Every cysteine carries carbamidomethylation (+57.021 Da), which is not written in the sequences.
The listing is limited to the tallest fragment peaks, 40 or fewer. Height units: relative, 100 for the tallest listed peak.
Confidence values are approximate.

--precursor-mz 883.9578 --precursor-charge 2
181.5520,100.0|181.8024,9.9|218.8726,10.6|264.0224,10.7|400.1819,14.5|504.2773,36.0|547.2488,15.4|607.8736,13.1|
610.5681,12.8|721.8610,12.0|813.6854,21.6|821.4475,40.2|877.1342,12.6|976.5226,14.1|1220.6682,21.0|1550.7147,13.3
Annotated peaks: {"400.1819": "b4", "504.2773": "y4", "547.2488": "b5", "821.4475": "y7", "1220.6682": "y11"}
Candidates:
#1 DGLNFGTQIGFISLRE: very likely, 90%
Modifications: none | Molecular formula: C79H123N21O25 | Monoisotopic mass: 1765.8999 Da | Explained intensity: 35% | Bond coverage: 4 of 15 | Protein match: Purine nucleoside phosphorylase LACC1 (Lacc1, Q8BZT9) | Observed mass: 1765.901 Da

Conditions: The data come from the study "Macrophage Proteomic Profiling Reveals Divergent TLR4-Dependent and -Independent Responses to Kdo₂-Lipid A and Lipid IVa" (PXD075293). The sample under study is from Mus musculus. The sample: strain: immortalized bone-marrow-derived macrophages (iBMDM); material: cells; genotype: wild type; treatment: Pam3CSK4 priming then transfected Kdo2-lipid A (double stimulation); time: 6 h priming then 24 h transfection. Peptides were generated by digestion with trypsin. The measurements used LTQ Orbitrap Elite as the mass spectrometer and HCD for fragmentation.